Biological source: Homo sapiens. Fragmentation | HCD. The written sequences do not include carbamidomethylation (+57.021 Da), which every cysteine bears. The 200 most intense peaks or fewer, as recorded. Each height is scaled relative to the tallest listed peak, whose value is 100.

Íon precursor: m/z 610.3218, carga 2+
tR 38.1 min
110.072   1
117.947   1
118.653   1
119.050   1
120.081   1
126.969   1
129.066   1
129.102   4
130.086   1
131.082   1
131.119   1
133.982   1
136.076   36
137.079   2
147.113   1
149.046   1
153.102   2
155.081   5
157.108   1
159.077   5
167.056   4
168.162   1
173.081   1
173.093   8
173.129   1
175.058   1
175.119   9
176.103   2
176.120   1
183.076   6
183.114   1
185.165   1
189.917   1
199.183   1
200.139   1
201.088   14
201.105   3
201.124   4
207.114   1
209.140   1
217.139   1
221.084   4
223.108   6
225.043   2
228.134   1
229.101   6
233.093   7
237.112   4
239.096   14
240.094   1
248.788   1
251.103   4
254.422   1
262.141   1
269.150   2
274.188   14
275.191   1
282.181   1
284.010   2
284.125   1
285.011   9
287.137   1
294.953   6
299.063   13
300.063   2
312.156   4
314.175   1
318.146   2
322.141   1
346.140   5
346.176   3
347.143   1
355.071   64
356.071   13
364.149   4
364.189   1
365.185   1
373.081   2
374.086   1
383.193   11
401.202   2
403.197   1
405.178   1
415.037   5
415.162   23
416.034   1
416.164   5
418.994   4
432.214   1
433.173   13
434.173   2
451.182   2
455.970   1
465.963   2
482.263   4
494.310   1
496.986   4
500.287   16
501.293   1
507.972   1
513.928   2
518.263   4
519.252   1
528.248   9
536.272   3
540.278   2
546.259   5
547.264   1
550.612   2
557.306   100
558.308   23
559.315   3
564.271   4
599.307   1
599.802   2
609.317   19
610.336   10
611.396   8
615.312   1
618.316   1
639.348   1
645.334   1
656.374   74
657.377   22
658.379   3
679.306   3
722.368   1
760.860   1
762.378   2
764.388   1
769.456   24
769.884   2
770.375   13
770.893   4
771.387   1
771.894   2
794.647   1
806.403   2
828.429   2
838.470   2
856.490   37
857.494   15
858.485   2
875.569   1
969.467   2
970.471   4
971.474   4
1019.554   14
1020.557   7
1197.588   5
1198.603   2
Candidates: {"Q[Deamidated]AYSLVGPEVR": 0.99}
Modified residues: deamidation on Q1
Monoisotopic mass: 1218.6245 Da
Error: +3.8 ppm
Explained intensity: 58%
Cleavages seen: 8 of 10
Protein match: CXADR-like membrane protein (CLMP, Q9H6B4)
Taxon: Homo sapiens
Fragment matches:
136.076	immonium Y
137.079	immonium Y iso1
155.081	int. GP
157.108	y1-H2O
173.093	a2
173.129	int. SL-CO
175.119	y1
176.120	y1 iso1
183.076	b2-H2O
183.114	int. SL-H2O
201.088	b2
201.124	int. SL
223.108	int. YS-CO
233.093	int. YS-H2O
251.103	int. YS
274.188	y2
275.191	y2 iso1
284.125	int. GPE
322.141	int. AYS
346.140	b3-H2O
346.176	int. YSL-H2O
347.143	b3-H2O iso1
364.149	b3
364.189	int. YSL
383.193	int. VGPE
433.173	b4-H2O
434.173	b4-H2O iso1
451.182	b4
500.287	y4
501.293	y4 iso1
536.272	a5
540.278	y5-NH3
546.259	b5-H2O
547.264	b5-H2O iso1
557.306	y5
558.308	y5 iso1
559.315	y5 iso2
564.271	b5
639.348	y6-NH3
656.374	y6
657.377	y6 iso1
658.379	y6 iso2
769.456	y7
856.490	y8
857.494	y8 iso1
1019.554	y9
1020.557	y9 iso1